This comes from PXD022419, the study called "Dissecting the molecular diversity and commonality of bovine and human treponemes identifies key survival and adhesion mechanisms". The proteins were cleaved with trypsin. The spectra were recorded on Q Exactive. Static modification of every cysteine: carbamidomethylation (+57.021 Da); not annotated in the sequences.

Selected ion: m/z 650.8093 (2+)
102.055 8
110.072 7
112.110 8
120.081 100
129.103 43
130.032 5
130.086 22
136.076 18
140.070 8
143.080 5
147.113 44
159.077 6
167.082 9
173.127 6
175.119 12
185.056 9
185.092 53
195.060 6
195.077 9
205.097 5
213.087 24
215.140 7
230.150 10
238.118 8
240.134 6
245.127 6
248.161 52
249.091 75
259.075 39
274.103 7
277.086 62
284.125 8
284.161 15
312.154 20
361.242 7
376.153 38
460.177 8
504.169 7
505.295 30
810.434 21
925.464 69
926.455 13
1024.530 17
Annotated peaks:
| m/z | ion |
|---|---|
| 102.055 | imm. E |
| 120.081 | imm. F |
| 129.103 | y1-H2O |
| 130.086 | y1-NH3 |
| 147.113 | y1 |
| 159.077 | internal GT |
| 205.097 | internal FG |
| 213.087 | b2-CH4SO |
| 215.140 | internal LT |
| 230.150 | y2-H2O |
| 248.161 | y2 |
| 249.091 | a2 |
| 259.075 | b2-H2O |
| 274.103 | internal DGT |
| 277.086 | b2 |
| 312.154 | b3-CH4SO |
| 361.242 | y3 |
| 376.153 | b3 |
| 505.295 | y5 |
| 810.434 | y8 |
| 925.464 | y9 |
| 1024.530 | y10 |
Peptide call: M(ox)EVDGTFGSLTK, very high, 99%
Modified residues: oxidation on M1 | Explained intensity: 76% | Backbone bonds with an ion: 7 of 11 | From protein: Small ribosomal subunit protein uS2 (rpsB, S5ZWA0) | Observed mass: 1299.604 Da | Residues whose order the peaks leave open: M1-E2, G5-F7, G8-S9